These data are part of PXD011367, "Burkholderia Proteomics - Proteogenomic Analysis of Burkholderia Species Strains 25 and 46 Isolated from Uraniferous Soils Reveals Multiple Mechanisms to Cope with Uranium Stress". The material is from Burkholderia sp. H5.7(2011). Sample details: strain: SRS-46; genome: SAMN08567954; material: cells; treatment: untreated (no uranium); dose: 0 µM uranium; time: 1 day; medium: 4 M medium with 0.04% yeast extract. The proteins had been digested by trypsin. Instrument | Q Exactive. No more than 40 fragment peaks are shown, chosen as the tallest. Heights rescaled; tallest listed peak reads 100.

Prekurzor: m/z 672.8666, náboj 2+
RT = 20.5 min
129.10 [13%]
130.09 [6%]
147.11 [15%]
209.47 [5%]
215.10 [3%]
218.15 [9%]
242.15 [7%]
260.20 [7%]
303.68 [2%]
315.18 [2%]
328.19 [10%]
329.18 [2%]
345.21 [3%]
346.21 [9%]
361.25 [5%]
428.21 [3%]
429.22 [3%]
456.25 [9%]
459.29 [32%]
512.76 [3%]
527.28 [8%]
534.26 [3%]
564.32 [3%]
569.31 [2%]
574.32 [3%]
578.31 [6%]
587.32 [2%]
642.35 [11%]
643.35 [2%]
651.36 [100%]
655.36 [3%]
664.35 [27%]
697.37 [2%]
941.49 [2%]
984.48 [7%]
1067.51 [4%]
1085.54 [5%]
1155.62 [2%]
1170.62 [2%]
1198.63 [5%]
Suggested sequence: TGRNPK[Carbamyl]TGETIK
Confidence: 90%
Modified residues: carbamylation on K6; Elemental formula: C55H97N19O20; Monoisotopic mass: 1343.7157 Da; Explained intensity: 31%; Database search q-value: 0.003; From protein: Bacterial DNA-binding family protein (hupB, A0A081V8L5); Residues: 59-70; Order not shown by the fragments: T1-R3, P5-K6, T7-E9
Fragment annotation:
129.10 → y1-18
130.09 → y1-17
147.11 → y1
260.20 → y2
315.18 → b3
361.25 → y3
429.22 → b4
534.26 → b10-18(2+)
664.35 → p-17(2+)
697.37 → b6
984.48 → b9
1067.51 → b10-18
1085.54 → b10
1170.62 → a11
1198.63 → b11